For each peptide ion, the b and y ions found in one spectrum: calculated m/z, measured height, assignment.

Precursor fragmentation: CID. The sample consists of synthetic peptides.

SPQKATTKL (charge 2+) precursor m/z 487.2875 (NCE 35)
* 185.09 = 5.0 b2
* 256.64 = 2.0 b5++
* 260.20 = 12.0 y2
* 313.15 = 3.0 b3
* 331.22 = 2.0 y6++
* 357.69 = 3.0 b7++
* 361.24 = 6.0 y3
* 395.25 = 11.0 y7++
* 421.74 = 100.0 b8++
* 441.25 = 6.0 b4
* 443.77 = 34.0 y8++
* 462.29 = 9.0 y4
* 512.28 = 8.0 b5
* 533.33 = 17.0 y5
* 613.33 = 9.0 b6
* 661.42 = 17.0 y6
* 714.38 = 33.0 b7
* 789.48 = 8.0 y7
* 842.47 = 7.0 b8

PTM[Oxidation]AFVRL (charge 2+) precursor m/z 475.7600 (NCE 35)
* 199.11 = 28.0 b2
* 288.20 = 23.0 y2
* 346.14 = 15.0 b3
* 376.71 = 14.0 y6++
* 387.27 = 29.0 y3
* 410.21 = 64.0 b7++
* 417.18 = 15.0 b4
* 427.23 = 45.0 y7++
* 534.34 = 43.0 y4
* 564.25 = 9.0 b5
* 605.38 = 82.0 y5
* 663.32 = 7.0 b6
* 752.41 = 100.0 y6
* 819.42 = 6.0 b7
* 853.46 = 34.0 y7

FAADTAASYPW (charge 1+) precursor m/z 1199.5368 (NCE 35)
* 405.18 = 2.0 b4
* 577.26 = 1.0 b6
* 623.28 = 5.0 y5
* 648.30 = 5.0 b7
* 694.32 = 7.0 y6
* 735.33 = 5.0 b8
* 898.39 = 100.0 b9
* 995.45 = 3.0 b10

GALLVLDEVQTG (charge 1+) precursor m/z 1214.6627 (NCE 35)
* 355.23 = 1.0 b4
* 454.30 = 3.0 b5
* 567.39 = 8.0 b6
* 682.41 = 7.0 b7
* 761.37 = 4.0 y7
* 811.46 = 30.0 b8
* 860.44 = 2.0 y8
* 910.52 = 94.0 b9
* 1038.58 = 32.0 b10
* 1086.60 = 2.0 y10
* 1139.63 = 100.0 b11

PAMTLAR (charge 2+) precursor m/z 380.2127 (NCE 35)
* 169.10 = 34.0 b2
* 175.12 = 7.0 y1
* 246.16 = 4.0 y2
* 300.14 = 10.0 b3
* 359.24 = 11.0 y3
* 401.19 = 3.0 b4
* 460.29 = 33.0 y4
* 514.27 = 2.0 b5
* 585.31 = 3.0 b6
* 591.33 = 100.0 y5
* 662.37 = 32.0 y6

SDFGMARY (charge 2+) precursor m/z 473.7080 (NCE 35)
* 182.08 = 40.0 y1
* 203.07 = 27.0 b2
* 338.18 = 18.0 y2
* 350.13 = 29.0 b3
* 372.68 = 100.0 y6++
* 383.17 = 21.0 b7++
* 407.16 = 16.0 b4
* 409.22 = 68.0 y3
* 430.19 = 6.0 y7++
* 538.20 = 34.0 b5
* 540.26 = 17.0 y4
* 597.28 = 73.0 y5
* 609.23 = 9.0 b6
* 744.35 = 70.0 y6
* 765.33 = 57.0 b7
* 859.38 = 2.0 y7

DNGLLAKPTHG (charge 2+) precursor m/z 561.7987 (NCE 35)
* 213.10 = 13.0 y2
* 230.08 = 15.0 b2
* 270.15 = 3.0 y5++
* 287.10 = 38.0 b3
* 314.15 = 2.0 y3
* 362.21 = 6.0 y7++
* 400.18 = 21.0 b4
* 405.23 = 2.0 b8++
* 411.20 = 40.0 y4
* 418.75 = 9.0 y8++
* 447.26 = 30.0 y9++
* 504.29 = 61.0 y10++
* 513.27 = 24.0 b5
* 524.28 = 46.0 b10++
* 539.29 = 49.0 y5
* 584.30 = 8.0 b6
* 610.33 = 85.0 y6
* 712.40 = 3.0 b7
* 723.41 = 100.0 y7
* 809.45 = 1.0 b8
* 836.50 = 5.0 y8
* 893.52 = 11.0 y9
* 910.50 = 8.0 b9